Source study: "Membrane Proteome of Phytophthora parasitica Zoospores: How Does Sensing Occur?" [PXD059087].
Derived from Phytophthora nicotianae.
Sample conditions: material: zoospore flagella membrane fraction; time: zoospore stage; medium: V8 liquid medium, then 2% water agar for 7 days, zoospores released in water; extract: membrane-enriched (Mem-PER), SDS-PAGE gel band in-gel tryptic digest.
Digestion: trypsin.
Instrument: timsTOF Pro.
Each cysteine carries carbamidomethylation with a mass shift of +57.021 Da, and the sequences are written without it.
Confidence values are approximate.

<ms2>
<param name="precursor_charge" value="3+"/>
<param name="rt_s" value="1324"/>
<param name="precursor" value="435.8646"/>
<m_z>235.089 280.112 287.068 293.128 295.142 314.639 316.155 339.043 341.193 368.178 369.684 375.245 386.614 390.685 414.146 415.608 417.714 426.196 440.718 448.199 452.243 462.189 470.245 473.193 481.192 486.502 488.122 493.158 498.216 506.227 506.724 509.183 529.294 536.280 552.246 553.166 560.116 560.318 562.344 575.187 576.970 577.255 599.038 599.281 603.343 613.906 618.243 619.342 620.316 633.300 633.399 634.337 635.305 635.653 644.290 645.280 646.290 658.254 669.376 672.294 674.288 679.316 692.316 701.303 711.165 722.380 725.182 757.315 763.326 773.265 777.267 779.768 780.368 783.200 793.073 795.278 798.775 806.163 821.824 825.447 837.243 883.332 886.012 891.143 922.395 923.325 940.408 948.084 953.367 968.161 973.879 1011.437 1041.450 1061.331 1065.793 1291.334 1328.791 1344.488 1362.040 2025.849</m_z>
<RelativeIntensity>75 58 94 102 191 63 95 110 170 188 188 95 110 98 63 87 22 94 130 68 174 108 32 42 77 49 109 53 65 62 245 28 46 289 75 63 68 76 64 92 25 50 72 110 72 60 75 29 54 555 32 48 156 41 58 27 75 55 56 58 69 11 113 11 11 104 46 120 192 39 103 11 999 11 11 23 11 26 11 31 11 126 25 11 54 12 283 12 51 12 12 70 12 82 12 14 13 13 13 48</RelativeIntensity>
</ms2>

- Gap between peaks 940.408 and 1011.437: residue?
  The two peaks differ by 71.029; this matches alanine (A), residue mass 71.037.

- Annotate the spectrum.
  y3 +HGK	341.193
y4 +E	470.245
y5 +Y	633.300
y6 +F	780.368
y6^2+	390.685
y7 +C	940.408
y8 +A	1011.437
y8^2+	506.227
b2 +FF	295.142
y6-NH3	763.326
y7-H2O	922.395
y7-NH3^2+	462.189

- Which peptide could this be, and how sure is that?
  FFACFYEHGK
Probability: 0.99

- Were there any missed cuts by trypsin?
  No missed cleavages.

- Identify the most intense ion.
  m/z 780.368: y6, the last 6 residues (FYEHGK), charge 1+.